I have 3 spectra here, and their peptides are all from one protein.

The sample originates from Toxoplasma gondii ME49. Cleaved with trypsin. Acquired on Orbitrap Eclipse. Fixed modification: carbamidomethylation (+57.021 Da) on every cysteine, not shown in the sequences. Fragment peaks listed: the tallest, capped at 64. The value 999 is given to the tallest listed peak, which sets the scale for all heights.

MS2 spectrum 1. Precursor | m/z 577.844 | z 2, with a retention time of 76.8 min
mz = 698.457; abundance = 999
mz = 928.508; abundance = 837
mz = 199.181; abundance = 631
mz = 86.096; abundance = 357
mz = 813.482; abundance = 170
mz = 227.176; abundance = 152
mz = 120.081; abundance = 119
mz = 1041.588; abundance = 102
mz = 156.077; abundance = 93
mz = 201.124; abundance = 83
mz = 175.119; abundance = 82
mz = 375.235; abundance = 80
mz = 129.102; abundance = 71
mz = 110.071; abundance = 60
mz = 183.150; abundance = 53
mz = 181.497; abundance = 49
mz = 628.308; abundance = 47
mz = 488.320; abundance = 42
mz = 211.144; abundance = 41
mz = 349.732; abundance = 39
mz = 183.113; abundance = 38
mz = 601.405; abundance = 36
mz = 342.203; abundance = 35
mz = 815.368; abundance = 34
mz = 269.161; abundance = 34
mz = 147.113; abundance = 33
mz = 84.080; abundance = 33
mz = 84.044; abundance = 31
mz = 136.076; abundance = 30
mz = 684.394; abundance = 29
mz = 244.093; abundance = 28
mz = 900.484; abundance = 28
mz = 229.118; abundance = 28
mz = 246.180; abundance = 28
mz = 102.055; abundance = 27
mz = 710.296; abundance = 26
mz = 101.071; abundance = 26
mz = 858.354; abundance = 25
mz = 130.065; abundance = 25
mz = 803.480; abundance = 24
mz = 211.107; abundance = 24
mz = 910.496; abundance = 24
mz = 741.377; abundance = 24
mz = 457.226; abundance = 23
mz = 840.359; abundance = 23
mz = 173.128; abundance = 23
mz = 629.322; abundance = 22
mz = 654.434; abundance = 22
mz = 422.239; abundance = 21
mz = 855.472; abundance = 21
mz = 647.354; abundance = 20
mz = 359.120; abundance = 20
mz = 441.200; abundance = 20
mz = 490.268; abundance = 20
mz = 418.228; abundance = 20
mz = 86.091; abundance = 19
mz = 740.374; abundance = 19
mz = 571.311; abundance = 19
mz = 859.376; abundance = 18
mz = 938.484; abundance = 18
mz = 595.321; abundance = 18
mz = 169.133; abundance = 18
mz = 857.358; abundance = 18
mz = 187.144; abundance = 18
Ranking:
1. LIDDPLITVR [0.99]
Assigned peaks: 86.096 = imm. L/I; 173.128 = internal TV-CO; 175.119 = y1; 183.113 = internal TV-H2O; 183.150 = internal PL-CO; 199.181 = a2; 201.124 = internal TV; 211.144 = internal PL; 227.176 = b2; 229.118 = internal ID; 342.203 = b3; 349.732 = y6^2; 375.235 = y3; 441.200 = internal IDDP; 457.226 = b4; 488.320 = y4; 601.405 = y5; 698.457 = y6; 813.482 = y7; 910.496 = y8-H2O; 928.508 = y8; 1041.588 = y9

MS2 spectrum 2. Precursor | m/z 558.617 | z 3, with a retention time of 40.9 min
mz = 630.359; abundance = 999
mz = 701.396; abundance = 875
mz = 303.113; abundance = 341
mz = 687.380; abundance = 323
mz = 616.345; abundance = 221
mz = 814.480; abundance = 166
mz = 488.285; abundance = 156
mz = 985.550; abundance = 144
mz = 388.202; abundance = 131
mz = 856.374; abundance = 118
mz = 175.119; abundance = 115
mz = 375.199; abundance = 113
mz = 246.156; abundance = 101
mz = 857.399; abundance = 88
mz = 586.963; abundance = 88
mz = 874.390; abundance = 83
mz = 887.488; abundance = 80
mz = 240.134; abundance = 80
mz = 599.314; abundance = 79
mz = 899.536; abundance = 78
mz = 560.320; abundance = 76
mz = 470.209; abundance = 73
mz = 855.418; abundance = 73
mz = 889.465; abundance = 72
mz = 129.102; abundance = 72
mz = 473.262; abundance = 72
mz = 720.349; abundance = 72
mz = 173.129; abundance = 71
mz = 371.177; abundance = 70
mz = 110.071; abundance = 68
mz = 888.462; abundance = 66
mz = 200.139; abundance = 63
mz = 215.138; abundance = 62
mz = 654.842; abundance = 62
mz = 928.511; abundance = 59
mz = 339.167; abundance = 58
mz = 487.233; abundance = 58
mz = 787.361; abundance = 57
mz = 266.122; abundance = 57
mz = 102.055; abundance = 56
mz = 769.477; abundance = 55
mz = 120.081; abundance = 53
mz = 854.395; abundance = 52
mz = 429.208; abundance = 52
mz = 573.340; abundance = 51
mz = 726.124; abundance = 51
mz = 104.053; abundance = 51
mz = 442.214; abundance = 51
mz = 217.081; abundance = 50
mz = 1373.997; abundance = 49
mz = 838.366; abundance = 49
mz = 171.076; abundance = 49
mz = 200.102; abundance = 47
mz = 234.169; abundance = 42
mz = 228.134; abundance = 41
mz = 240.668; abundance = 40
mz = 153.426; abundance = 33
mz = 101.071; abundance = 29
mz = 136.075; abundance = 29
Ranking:
1. EKESPSESLAQIEAR [0.99]
Assigned peaks: 101.071 = imm. Q; 102.055 = a1; 175.119 = y1; 240.134 = b2-H2O; 246.156 = y2; 375.199 = y3; 488.285 = y4; 599.314 = y5-NH3; 616.345 = y5; 687.380 = y6; 787.361 = b7; 856.374 = b8-H2O; 874.390 = b8; 887.488 = y8

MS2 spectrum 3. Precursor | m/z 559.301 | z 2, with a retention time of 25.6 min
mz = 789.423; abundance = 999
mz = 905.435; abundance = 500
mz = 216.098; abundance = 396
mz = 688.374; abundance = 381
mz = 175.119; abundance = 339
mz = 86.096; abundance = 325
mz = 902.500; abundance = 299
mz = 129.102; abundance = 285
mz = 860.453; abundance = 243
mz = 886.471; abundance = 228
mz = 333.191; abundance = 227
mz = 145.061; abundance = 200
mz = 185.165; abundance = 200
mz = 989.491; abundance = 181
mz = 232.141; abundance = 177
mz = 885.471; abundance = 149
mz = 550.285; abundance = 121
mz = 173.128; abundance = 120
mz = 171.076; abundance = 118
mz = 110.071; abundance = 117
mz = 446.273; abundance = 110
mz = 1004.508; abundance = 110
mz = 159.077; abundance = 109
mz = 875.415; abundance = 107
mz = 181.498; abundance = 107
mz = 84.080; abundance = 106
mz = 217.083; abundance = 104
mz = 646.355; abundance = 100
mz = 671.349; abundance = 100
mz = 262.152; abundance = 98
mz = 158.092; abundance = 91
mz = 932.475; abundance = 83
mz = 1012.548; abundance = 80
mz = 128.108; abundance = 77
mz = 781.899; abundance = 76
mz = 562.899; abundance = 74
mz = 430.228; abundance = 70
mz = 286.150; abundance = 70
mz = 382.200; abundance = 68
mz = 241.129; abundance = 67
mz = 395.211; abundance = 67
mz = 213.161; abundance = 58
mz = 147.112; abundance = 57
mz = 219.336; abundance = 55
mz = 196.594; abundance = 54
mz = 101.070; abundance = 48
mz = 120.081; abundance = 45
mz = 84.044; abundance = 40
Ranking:
1. SGALTQNLASR [0.99]
Assigned peaks: 84.044 = imm. Q-NH3; 86.096 = imm. L/I; 101.070 = imm. Q; 145.061 = b2; 158.092 = y1-NH3; 159.077 = internal AS; 175.119 = y1; 216.098 = b3; 262.152 = y2; 333.191 = y3; 395.211 = y7^2; 430.228 = b5; 446.273 = y4; 671.349 = y6-NH3; 688.374 = y6; 789.423 = y7; 885.471 = y8-NH3; 902.500 = y8; 1012.548 = y10-H2O

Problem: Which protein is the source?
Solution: Ppg3 (TGME49_221630, S8FE23).